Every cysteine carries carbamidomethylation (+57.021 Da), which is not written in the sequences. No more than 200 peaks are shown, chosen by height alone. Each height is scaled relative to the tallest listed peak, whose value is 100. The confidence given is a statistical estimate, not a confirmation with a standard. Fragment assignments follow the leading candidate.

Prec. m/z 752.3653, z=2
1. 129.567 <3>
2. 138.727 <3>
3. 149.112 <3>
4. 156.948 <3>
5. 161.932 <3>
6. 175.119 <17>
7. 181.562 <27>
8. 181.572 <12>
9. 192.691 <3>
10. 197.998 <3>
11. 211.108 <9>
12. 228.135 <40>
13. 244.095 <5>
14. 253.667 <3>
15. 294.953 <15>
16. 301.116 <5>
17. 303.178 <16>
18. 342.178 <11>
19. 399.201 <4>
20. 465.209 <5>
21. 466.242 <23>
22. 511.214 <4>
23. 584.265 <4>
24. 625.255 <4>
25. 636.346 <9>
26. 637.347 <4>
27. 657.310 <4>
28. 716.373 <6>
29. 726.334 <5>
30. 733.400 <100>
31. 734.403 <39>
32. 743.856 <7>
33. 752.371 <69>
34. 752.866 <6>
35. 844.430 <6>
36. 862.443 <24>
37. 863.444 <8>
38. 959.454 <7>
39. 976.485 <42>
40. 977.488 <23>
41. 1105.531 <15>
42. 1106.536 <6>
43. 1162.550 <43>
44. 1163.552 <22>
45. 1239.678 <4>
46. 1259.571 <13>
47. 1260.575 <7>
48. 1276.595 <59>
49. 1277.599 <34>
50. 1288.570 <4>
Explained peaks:
175.119 y1
303.178 y2
466.242 y3
636.346 y4
733.400 y5
862.443 y6
976.485 y7
1105.531 y8
1162.550 y9
1276.595 y10
228.135 b2
342.178 b3
399.201 b4
716.373 y5-NH3
844.430 y6-H2O
959.454 y7-NH3
1259.571 y10-NH3
211.108 b2-NH3
511.214 b5-NH3
625.255 b6-NH3
743.856 parent-NH3 2+
244.095 internal-EN
301.116 internal-NGE
637.347 y4 M+1
734.403 y5 M+1
863.444 y6 M+1
977.488 y7 M+1
1106.536 y8 M+1
1163.552 y9 M+1
1260.575 y10-NH3 M+1
1277.599 y10 M+1
Best match: GK(+42.01)NGENEPK(+42.01)YQR (very likely, 90%)
Modified residues: acetylation on K2 and acetylation on K9 | Formula: C63H98N20O23 | Precursor error: +3.1 ppm | Matched intensity: 77% | Cleavages seen: 10 of 11 | Protein match: Protein SCD6 (SCD6, P45978) | Order not fixed by the main ion series: G1-K2

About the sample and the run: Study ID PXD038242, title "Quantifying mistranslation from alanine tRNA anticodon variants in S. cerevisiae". Organism of origin: Saccharomyces cerevisiae. The study measures how much alanine is wrongly incorporated into yeast proteins when cells express one of 57 alanine tRNAs with altered anticodons. Each strain carries a single-copy plasmid with one tRNA variant under doxycycline induction, and the proteome is analysed by LC-MS/MS to detect substitutions of the codon-specified amino acid by alanine. The protease used was trypsin. Measured on Orbitrap Eclipse (HCD).